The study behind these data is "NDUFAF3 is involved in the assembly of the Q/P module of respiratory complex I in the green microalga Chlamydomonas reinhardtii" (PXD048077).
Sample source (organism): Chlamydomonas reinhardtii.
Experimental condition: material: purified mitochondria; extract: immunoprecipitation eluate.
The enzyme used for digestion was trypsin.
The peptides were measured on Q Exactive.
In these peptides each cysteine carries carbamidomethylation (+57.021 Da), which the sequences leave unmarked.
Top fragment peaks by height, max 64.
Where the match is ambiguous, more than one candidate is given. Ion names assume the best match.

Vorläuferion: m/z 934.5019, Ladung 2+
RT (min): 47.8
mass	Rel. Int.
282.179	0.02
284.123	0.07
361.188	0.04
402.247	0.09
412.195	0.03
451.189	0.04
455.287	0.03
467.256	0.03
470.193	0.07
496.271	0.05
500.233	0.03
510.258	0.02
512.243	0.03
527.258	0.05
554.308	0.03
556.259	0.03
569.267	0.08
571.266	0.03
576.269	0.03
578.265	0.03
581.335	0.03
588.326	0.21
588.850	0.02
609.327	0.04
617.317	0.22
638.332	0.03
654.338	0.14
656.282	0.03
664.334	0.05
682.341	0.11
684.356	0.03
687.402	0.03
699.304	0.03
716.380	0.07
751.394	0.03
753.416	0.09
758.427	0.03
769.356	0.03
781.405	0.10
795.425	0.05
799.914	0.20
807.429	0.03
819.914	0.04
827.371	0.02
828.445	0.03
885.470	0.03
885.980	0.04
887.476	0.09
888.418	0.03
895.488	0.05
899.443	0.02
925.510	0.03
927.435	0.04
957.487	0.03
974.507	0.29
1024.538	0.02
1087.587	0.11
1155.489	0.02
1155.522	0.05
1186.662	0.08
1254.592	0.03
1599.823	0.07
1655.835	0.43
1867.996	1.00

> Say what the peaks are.
284.123 -> int GPE, 402.247 -> y3, 496.271 -> b5, 588.326 -> y4, 664.334 -> b7-H2O, 682.341 -> b7, 687.402 -> y5, 751.394 -> y13^2+, 753.416 -> a8, 758.427 -> y6, 781.405 -> b8, 799.914 -> y14^2+, 819.914 -> y15-NH3^2+, 887.476 -> y7, 925.510 -> prec-H2O^2+, 957.487 -> y8-NH3, 974.507 -> y8, 1087.587 -> y9, 1186.662 -> y10, 1655.835 -> y15, 1867.996 -> prec

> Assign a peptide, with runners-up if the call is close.
VLGPEGEVLSEAVWQVR (very high)

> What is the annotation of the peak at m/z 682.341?
The signal at m/z 682.341 corresponds to b7, namely the first 7 residues (VLGPEGE), charge 1+.

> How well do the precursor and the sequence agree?
Error in ppm: +2.8 (calculated m/z 934.4993).

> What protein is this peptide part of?
Fumarylacetoacetase-like C-terminal domain-containing protein (CHLRE_12g549450v5, A0A2K3D692), residues 188 to 204.

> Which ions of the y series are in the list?
y3, y4, y5, y6, y7, y8, y9, y10, y13, y14 and y15.